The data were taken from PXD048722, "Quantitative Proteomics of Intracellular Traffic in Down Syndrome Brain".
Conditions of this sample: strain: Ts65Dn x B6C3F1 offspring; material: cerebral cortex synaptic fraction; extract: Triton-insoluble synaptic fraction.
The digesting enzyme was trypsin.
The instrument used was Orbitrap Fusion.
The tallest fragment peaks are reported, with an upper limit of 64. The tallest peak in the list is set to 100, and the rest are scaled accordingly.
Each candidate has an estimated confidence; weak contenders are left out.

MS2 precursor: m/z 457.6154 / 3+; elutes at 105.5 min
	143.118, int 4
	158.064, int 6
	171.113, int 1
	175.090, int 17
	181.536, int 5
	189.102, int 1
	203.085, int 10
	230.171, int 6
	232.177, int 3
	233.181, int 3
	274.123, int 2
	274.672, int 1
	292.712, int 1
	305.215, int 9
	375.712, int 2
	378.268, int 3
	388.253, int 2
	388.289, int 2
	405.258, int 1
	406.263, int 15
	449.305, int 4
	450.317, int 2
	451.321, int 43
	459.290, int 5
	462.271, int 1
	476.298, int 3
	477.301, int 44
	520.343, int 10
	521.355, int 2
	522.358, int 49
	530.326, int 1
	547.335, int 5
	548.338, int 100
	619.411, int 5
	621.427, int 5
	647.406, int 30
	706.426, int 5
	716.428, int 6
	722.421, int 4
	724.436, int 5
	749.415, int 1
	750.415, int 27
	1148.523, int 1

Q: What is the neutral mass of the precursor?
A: Take the m/z, subtract 1.00728, multiply what remains by 3, and you get 1369.824 Da.

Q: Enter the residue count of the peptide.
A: The peptide has 8 residues.

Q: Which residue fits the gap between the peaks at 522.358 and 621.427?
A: Between the peaks lies a gap of 99.069, matching valine (V), for which the residue mass is 99.068.

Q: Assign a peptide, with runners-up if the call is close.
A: [TMTpro]-TAAVCVAK[TMTpro]
Reliability: 0.99

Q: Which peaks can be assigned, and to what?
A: 143.118 is internal AV-CO, 171.113 is internal AV, 175.090 is internal VC-CO, 203.085 is internal VC, 274.123 is internal AVC, 305.215 is whole tag, 378.268 is a1, 406.263 is b1, 449.305 is a2, 451.321 is y1, 459.290 is b2-H2O, 477.301 is b2, 520.343 is a3, 522.358 is y2, 530.326 is b3-H2O, 548.338 is b3, 619.411 is a4, 621.427 is y3, 647.406 is b4, 706.426 is y4-H2O, 722.421 is a5, 724.436 is y4, 750.415 is b5

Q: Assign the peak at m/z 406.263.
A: What appears at m/z 406.263 is b1, namely the first residue (T), charge 1+.

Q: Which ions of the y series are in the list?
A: y1, y2, y3 and y4.

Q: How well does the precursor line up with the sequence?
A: The m/z should be 457.6156 in theory, so the error is -0.4 ppm.